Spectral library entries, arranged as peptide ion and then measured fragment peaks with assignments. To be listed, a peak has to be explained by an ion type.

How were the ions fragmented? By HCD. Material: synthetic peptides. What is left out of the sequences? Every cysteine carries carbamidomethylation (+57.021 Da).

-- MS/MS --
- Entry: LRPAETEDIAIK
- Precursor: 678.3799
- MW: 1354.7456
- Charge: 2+
          MZ    abundance        label
======================================
     129.102           22       y1-H2O
     130.086           20       y1-NH3
     147.113           55           y1
     242.186            5       y2-H2O
     253.166           34       b2-NH3
     260.197           45           y2
     270.192           30           b2
     331.234           25           y3
     444.318           45           y4
     456.725           32         b8^2
     513.267           35         b9^2
     543.786           11        y10^2
     548.785           31        b10^2
     559.347            6           y5
     567.326            8           b5
     643.254            5 internal PAETED
     797.416            8           b7
     912.442          100           b8
    1025.526           25           b9
    1068.569           11          a10
    1086.567           31          y10
    1096.564           95          b10
    1181.655           15          a11
    1209.647           45          b11
Confidence: very strong

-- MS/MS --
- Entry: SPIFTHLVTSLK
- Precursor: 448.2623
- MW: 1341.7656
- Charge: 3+
          MZ    abundance        label
======================================
     110.071           40   immonium H
     120.081           28   immonium F
     129.102           52       y1-H2O
     130.086           48       y1-NH3
     147.113           63           y1
     157.097          100           a2
     183.149           79 internal PI-CO
     185.092           44           b2
     211.144           28  internal PI
     233.165           35 internal IF-CO
     239.114           19  internal TH
     251.150           13  internal HL
     260.197           21           y2
     261.160           17  internal IF
     347.229           24           y3
     352.197           11 internal THL
     368.172            9 internal FTH-H2O
     386.182           20 internal FTH
     399.248           79         y7^2
     419.252           46        y11^3
     441.255           10     y8-NH3^2
     499.266           24 internal IFTH
     514.299           11     y9-H2O^2
     523.306           82         y9^2
     547.345           79           y5
     570.843           14    y10-H2O^2
     579.848           35        y10^2
     596.319           21 internal PIFTH
     660.429           77           y6
     797.489           37           y7
     898.535           41           y8
    1045.604           19           y9
Confidence: very strong

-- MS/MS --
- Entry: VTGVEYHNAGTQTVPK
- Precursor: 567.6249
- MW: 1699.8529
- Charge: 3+
          MZ    abundance        label
======================================
     129.102            5       y1-H2O
     173.128           36           a2
     201.123           28           b2
     226.155            5       y2-H2O
     240.134            5       b3-H2O
     244.165           50           y2
     526.776            7        y10^2
     534.602            3        y15^3
     561.621            5      p-H2O^3
     561.955            6      p-NH3^3
     608.310           11        y11^2
     663.827            5    y12-H2O^2
     672.831           16        y12^2
     722.366            8        y13^2
     730.410            6           y7
     741.867            4    y14-H2O^2
     742.369            7    y14-NH3^2
     750.876          100        y14^2
     792.393            5    y15-H2O^2
     792.893            8    y15-NH3^2
     801.400           69        y15^2
     915.493            9           y9
    1052.541            5          y10
    1239.580            4      b12-H2O
    1257.585            9          b12
    1340.612            3      b13-H2O
    1358.634            6          b13
Confidence: very strong